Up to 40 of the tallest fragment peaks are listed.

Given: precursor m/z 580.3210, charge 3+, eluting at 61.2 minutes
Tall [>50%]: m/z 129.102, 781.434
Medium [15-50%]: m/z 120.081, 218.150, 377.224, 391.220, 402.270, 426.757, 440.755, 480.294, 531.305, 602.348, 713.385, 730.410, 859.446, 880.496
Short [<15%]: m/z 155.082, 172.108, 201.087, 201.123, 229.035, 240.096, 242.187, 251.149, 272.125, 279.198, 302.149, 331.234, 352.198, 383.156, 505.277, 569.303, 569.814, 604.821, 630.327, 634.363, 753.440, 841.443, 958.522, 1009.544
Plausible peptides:
1. KTHLPGFVEQAEALKA - confident, 99%
PTMs: none
Mass error: -0.1 ppm
Explained intensity: 73%
Bonds covered: 10 of 15
Source protein: Peroxiredoxin-5, mitochondrial (PRDX5, P30044)
Location: 102-117
Taxon: Homo sapiens
Measured neutral mass: 1737.941 Da
Order not fixed by the main ion series: K1-L4, P5-G6, K15-A16
Fragment ions: b7 = 781.434, y2 = 218.150, b7^2 = 391.220, y8 = 859.446, immonium F = 120.081, y6 = 602.348, b4 = 480.294, y7 = 730.410, b8^2 = 440.755, b8 = 880.496, y7-17 = 713.385, y5 = 531.305, y4 = 402.270, b9 = 1009.544, int. AEA = 272.125, int. AE = 201.087, y12^2 = 630.327, b9^2 = 505.277, b6 = 634.363, int. HL = 251.149, a7 = 753.440, int. LK = 242.187, y9 = 958.522, y8-18 = 841.443, int. THL = 352.198, b11^2 = 604.821, int. PG = 155.082, y3 = 331.234, int. PGF = 302.149, y2-17 = 201.123, b10^2 = 569.303

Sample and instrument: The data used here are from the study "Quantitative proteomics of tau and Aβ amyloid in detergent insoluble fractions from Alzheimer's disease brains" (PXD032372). In terms of species, the sample is from Homo sapiens. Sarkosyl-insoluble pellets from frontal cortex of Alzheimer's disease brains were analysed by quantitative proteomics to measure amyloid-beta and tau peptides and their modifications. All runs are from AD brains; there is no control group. Sample conditions: material: frontal cortex; clinical group: Alzheimer's disease. The sample was digested using Lys-N. MS/MS on Orbitrap Eclipse, fragmentation by HCD.